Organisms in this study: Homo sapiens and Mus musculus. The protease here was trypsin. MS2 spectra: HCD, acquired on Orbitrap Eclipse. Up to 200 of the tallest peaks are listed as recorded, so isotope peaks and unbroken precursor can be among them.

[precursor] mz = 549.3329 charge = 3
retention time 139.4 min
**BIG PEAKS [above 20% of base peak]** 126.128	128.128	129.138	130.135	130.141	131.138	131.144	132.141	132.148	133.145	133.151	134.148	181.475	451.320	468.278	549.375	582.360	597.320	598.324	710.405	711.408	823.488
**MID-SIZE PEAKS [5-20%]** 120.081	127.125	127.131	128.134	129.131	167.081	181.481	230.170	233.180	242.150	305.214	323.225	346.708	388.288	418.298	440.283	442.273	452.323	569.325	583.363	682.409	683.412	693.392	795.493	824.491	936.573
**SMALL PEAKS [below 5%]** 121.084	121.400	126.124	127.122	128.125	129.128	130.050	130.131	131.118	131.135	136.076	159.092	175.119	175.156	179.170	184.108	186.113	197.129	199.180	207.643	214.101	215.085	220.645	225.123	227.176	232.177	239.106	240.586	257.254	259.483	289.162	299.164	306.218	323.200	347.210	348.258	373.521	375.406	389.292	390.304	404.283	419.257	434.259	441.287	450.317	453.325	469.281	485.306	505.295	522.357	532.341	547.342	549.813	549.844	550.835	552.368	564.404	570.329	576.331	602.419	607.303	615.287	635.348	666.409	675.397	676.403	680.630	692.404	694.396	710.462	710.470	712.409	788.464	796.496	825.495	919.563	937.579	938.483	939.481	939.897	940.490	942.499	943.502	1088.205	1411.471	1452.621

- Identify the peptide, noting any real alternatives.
  [TMTpro]-YELLLQMK[TMTpro], 0.99

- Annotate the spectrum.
  b(3): 710.405
b(2): 597.320
tag reporter: 133.145
y(1): 451.320
b(4): 823.488
y(2): 582.360
tag reporter: 131.144
b(3) iso1: 711.408
tag reporter: 132.148
tag reporter: 132.141
tag reporter: 134.148
tag reporter: 131.138
tag reporter: 133.151
b(1): 468.278
tag reporter: 129.138
tag reporter: 128.128
tag reporter: 130.135
b(2) iso1: 598.324
tag reporter: 130.141
tag reporter: 126.128
tag ion: 305.214
tag reporter: 128.134
tag reporter: 129.131
tag reporter: 127.131
b(4) iso1: 824.491
a(3): 682.409
y(3)-NH3: 693.392
tag reporter: 127.125
y(1) iso1: 452.323
a(4): 795.493
a(2): 569.325
y(2) iso1: 583.363
b(5): 936.573
int. LQ: 242.150
a(1): 440.283
a(3) iso1: 683.412
b(1) iso1: 469.281
y(3)-NH3 iso1: 694.396
b(5) iso1: 937.579
a(2) iso1: 570.329
y(3)-H2O: 692.404
imm Y: 136.076
a(4) iso1: 796.496
tag ion iso1: 306.218
int. LL-CO: 199.180
tag reporter: 128.125
b(3) iso2: 712.409
tag reporter: 131.135
b(4) iso2: 825.495
tag reporter: 130.131
int. LL: 227.176
y(5)-NH3: 919.563
y(1) iso2: 453.325
a(1) iso1: 441.287
tag reporter: 129.128
tag reporter: 126.124
tag reporter: 127.122

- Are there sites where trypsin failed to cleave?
  It has none.

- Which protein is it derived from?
  Vacuolar protein sorting-associated protein 37A (Vps37a, Q8CHS8, Mus musculus), residues 301 to 308.

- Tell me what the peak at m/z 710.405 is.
  The m/z 710.405 peak is b(3), meaning the first 3 residues (YEL), charge 1+.